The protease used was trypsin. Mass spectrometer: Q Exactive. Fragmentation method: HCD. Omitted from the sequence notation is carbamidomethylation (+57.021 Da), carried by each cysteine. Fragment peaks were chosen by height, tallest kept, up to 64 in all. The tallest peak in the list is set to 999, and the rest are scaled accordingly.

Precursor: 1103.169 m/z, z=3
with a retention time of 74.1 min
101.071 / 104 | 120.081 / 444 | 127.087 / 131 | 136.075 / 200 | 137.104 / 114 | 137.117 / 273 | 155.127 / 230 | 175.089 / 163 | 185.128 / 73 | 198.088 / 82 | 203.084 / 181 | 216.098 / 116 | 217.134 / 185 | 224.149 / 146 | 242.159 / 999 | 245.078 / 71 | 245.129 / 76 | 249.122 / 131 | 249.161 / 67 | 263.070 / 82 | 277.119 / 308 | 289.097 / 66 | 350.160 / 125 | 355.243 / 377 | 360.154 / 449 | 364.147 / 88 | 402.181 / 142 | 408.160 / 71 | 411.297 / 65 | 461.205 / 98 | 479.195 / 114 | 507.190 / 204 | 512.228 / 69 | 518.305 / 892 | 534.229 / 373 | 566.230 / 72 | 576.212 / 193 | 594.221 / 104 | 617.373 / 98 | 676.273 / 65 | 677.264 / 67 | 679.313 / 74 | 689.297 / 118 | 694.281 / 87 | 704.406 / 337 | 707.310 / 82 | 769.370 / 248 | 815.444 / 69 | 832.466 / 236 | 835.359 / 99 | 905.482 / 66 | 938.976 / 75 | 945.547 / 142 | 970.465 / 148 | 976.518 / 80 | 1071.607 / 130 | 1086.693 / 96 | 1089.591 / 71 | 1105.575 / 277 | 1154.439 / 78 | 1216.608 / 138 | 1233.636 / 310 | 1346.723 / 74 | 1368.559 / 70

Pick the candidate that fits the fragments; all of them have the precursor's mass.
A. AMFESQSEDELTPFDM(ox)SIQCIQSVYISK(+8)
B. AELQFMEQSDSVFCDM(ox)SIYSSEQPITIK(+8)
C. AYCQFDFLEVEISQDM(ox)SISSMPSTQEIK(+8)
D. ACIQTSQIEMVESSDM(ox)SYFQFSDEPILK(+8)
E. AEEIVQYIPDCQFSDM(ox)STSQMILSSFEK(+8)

Best fit: A
Looking at matched b and y ions, we get 18 for A, 1 for B, 1 for C, 1 for D and 1 for E.

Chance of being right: 0.98
Matched peaks: 101.071 is imm. Q; 120.081 is imm. F; 136.075 is imm. Y; 137.117 is y1-H2O; 155.127 is y1; 175.089 is a2; 198.088 is internal SQ-H2O; 203.084 is b2; 216.098 is internal SQ; 217.134 is internal PF-CO; 224.149 is y2-H2O; 242.159 is y2; 245.078 is internal ED; 245.129 is internal PF; 249.122 is internal FE-CO; 263.070 is internal DM(ox); 277.119 is internal FE; 289.097 is internal QC; 355.243 is y3; 360.154 is internal PFD; 364.147 is internal FES; 402.181 is internal IQC; 408.160 is internal MFE; 461.205 is internal TPFD; 479.195 is b4; 507.190 is internal PFDM(ox); 518.305 is y4; 566.230 is b5; 594.221 is internal PFDM(ox)S; 617.373 is y5; 676.273 is b6-H2O; 677.264 is b6-NH3; 694.281 is b6; 704.406 is y6; 707.310 is internal PFDM(ox)SI; 815.444 is y7-NH3; 832.466 is y7; 945.547 is y8; 970.465 is y16++; 1105.575 is y9; 1154.439 is b10; 1216.608 is y10-NH3; 1233.636 is y10; 1346.723 is y11; 1368.559 is b12